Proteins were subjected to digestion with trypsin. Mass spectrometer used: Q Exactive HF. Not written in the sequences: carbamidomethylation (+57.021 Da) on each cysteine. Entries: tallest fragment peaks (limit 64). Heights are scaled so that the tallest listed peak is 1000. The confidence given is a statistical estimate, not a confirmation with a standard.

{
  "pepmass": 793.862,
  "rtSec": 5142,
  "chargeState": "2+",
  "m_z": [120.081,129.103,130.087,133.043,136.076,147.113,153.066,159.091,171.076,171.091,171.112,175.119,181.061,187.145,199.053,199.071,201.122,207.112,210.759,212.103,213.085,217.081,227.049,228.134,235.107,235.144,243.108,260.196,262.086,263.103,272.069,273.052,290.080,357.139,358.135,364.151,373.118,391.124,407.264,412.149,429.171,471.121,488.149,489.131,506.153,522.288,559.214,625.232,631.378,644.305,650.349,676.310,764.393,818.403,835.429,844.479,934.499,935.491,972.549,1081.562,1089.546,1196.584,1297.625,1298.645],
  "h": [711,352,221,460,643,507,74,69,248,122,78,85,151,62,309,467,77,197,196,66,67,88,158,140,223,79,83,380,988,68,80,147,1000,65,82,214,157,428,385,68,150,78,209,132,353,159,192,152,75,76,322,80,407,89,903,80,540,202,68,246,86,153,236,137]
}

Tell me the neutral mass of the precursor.
M = (m/z − 1.00728) × 2 = 1585.709 Da.

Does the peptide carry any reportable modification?
No.

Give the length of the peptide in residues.
Its length is 14 residues.

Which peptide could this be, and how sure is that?
- CETDFVANGADFIK: 99%

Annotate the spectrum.
147.11 (y1), 260.20 (y2), 407.26 (y3), 522.29 (y4), 650.35 (y6), 764.39 (y7), 835.43 (y8), 934.50 (y9), 1081.56 (y10), 1196.58 (y11), 1297.63 (y12), 290.08 (b2), 391.12 (b3), 506.15 (b4), 129.10 (y1-H2O), 130.09 (y1-NH3), 818.40 (y8-NH3), 272.07 (b2-H2O), 373.12 (b3-H2O), 488.15 (b4-H2O), 133.04 (a1), 262.09 (a2), 171.11 (VA internal), 199.07 (TD-H2O internal), 217.08 (TD internal), 235.11 (DF-CO internal), 243.11 (ANG internal), 263.10 (DF internal), 358.14 (NGAD internal), 364.15 (TDF internal), 120.08 (immonium F), 935.49 (y9 isotope), 1298.65 (y12 isotope)